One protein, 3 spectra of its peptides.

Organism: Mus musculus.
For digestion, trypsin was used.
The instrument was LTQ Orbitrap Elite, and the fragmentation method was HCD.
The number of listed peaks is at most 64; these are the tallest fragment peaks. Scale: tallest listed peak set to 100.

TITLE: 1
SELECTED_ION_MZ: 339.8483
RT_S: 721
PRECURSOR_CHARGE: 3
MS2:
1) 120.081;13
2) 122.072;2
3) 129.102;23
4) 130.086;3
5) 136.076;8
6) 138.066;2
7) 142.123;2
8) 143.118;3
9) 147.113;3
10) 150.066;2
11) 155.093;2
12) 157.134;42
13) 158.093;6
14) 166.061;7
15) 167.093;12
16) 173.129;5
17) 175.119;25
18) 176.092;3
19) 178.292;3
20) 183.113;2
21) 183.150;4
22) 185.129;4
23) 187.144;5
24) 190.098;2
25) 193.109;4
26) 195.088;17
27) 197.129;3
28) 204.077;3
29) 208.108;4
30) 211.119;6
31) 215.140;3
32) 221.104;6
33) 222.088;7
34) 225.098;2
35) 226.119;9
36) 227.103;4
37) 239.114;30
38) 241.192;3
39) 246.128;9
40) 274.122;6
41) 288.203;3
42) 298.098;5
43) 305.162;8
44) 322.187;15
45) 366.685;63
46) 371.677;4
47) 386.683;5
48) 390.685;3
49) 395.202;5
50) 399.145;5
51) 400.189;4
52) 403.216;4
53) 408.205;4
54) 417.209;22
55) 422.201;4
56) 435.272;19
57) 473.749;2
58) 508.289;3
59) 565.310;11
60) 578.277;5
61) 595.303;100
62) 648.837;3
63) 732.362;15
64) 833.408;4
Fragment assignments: 175.119 -> y1 +R | 322.187 -> y2 +F | 435.272 -> y3 +I | 595.303 -> y4 +C[+57.0215] | 732.362 -> y5 +H | 366.685 -> y5^2 | 833.408 -> y6 +T | 417.209 -> y6^2 | 473.749 -> y7^2 +L | 185.129 -> b2 +AL | 158.093 -> y1-NH3 | 305.162 -> y2-NH3 | 578.277 -> y4-NH3 | 408.205 -> y6-H2O^2 | 157.134 -> a2 | 187.144 -> int(LT-CO) | 197.129 -> int(LT-H2O) | 211.119 -> int(TH-CO) | 215.140 -> int(LT) | 221.104 -> int(TH-H2O) | 239.114 -> int(TH) | 246.128 -> int(C[+57.0215]I-CO) | 274.122 -> int(C[+57.0215]I) | 298.098 -> int(HC[+57.0215]) | 399.145 -> int(THC[+57.0215]) | 120.081 -> imm. F
Putative peptide: ALTHC[+57.0215]IFR - 99%

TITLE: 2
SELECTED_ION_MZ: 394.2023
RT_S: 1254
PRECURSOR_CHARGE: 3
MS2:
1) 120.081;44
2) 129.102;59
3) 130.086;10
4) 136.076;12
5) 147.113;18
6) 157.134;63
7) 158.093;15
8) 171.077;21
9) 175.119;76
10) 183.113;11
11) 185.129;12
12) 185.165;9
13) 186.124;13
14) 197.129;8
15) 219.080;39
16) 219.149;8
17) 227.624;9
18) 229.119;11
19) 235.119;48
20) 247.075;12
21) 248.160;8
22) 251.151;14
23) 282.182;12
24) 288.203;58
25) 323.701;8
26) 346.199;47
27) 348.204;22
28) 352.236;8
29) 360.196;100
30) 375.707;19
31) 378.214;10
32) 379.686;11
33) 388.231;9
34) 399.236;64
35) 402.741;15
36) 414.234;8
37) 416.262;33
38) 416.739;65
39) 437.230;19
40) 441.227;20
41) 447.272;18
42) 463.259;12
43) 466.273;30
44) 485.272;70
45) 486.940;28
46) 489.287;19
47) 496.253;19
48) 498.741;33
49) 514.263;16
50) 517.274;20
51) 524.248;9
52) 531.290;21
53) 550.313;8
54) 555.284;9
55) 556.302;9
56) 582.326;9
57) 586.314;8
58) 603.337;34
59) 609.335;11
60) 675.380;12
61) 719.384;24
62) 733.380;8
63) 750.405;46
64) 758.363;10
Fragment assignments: 147.113 -> y1 +K | 603.337 -> y4 +NWR | 750.405 -> y5 +F | 375.707 -> y5^2 | 441.227 -> y6^2 +M | 498.741 -> y7^2 +D | 555.284 -> y8^2 +L | 185.129 -> b2 +AL | 129.102 -> y1-H2O | 130.086 -> y1-NH3 | 586.314 -> y4-NH3 | 733.380 -> y5-NH3 | 157.134 -> a2 | 120.081 -> imm. F
Putative peptide: ALDMFNWRK - 99%

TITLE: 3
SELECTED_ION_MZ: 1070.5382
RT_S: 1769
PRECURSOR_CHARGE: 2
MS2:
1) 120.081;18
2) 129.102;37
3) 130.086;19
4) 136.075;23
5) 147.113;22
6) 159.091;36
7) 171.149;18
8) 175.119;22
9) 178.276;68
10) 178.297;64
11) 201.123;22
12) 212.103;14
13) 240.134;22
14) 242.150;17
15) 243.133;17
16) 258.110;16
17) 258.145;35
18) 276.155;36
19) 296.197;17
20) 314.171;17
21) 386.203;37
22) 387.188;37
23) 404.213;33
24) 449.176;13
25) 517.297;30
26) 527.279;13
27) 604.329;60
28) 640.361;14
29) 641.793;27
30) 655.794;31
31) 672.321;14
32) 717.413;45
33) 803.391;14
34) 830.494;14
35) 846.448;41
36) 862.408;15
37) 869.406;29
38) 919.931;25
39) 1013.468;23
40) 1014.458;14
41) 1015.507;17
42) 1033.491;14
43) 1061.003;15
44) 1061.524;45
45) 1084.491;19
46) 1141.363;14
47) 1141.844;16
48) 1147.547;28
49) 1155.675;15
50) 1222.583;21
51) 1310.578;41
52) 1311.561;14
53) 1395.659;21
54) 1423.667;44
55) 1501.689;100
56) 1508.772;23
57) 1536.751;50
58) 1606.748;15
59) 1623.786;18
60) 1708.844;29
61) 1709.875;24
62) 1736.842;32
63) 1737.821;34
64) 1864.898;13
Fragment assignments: 147.113 -> y1 +K | 276.155 -> y2 +E | 404.213 -> y3 +Q | 517.297 -> y4 +L | 604.329 -> y5 +S | 717.413 -> y6 +L | 830.494 -> y7 +I | 846.448 -> y14^2 | 449.176 -> b3 +FWD | 1310.578 -> b10 | 655.794 -> b10^2 | 1423.667 -> b11 +I | 1536.751 -> b12 +L | 1623.786 -> b13 +S | 1736.842 -> b14 +L | 1864.898 -> b15 +Q | 129.102 -> y1-H2O | 130.086 -> y1-NH3 | 258.145 -> y2-H2O | 386.203 -> y3-H2O | 387.188 -> y3-NH3 | 1606.748 -> b13-NH3 | 803.391 -> b13-H2O^2 | 1395.659 -> a11 | 1061.524 -> parent-H2O^2 | 201.123 -> int(LS) | 242.150 -> int(LQ) | 243.133 -> int(LE) | 258.110 -> int(QE) | 120.081 -> imm. F | 136.075 -> imm. Y | 159.091 -> imm. W
Putative peptide: FWDLERGENYILSLQEK - 99%

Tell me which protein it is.
Intraflagellar transport protein 140 homolog (Ift140, E9PY46).

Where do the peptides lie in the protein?
ALTHCIFR (151-158), ALDMFNWRK (180-188), FWDLERGENYILSLQEK (302-318).

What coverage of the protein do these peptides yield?
34/1464 residues (2%).